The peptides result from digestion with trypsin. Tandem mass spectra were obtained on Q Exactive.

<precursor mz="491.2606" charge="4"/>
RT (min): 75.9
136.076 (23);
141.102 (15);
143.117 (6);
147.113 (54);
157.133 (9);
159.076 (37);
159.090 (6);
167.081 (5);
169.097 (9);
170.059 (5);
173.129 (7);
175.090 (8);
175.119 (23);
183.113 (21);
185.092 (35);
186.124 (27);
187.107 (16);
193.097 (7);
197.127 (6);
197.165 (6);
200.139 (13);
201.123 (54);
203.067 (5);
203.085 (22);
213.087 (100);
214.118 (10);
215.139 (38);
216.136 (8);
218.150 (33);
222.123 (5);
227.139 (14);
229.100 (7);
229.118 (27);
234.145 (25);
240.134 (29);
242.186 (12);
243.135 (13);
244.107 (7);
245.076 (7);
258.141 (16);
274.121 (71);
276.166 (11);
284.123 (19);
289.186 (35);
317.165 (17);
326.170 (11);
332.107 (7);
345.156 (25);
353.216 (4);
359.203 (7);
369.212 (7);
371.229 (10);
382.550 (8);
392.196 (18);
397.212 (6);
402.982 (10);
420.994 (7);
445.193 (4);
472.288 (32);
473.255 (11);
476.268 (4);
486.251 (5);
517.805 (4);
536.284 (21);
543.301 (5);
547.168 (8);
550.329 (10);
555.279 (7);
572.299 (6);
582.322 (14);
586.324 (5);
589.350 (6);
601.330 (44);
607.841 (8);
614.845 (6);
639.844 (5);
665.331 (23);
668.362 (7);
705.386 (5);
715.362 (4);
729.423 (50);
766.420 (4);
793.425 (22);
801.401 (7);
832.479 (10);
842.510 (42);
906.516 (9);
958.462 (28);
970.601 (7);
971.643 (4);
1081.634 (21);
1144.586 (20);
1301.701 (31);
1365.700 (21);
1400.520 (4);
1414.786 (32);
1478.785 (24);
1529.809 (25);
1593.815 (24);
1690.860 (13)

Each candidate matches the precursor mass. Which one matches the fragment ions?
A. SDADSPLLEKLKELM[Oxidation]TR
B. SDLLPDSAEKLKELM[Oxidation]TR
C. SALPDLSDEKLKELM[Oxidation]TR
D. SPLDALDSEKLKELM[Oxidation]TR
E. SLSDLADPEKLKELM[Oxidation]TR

Which one? C, SALPDLSDEKLKELM[Oxidation]TR. Matched b and y ions by option: 10 for A, 10 for B, 15 for C, 12 for D and 10 for E.

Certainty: 99%
Peak identities: 175.119 (y(1) +R); 276.166 (y(2) +T); 536.284 (y(4) +LM[Oxidation]); 665.331 (y(5) +E); 793.425 (y(6) +K); 397.212 (y(6)^2); 517.805 (y(8)^2 +KL); 582.322 (y(9)^2 +E); 639.844 (y(10)^2 +D); 1365.700 (y(11) +S); 1478.785 (y(12) +L); 1593.815 (y(13) +D); 1690.860 (y(14) +P); 159.076 (b(2) +SA); 369.212 (b(4) +LP); 359.203 (y(3)-CH4SO); 472.288 (y(4)-CH4SO); 601.330 (y(5)-CH4SO); 729.423 (y(6)-CH4SO); 842.510 (y(7)-CH4SO); 970.601 (y(8)-CH4SO); 550.329 (y(9)-CH4SO^2); 607.841 (y(10)-CH4SO^2); 1301.701 (y(11)-CH4SO); 1414.786 (y(12)-CH4SO); 1529.809 (y(13)-CH4SO)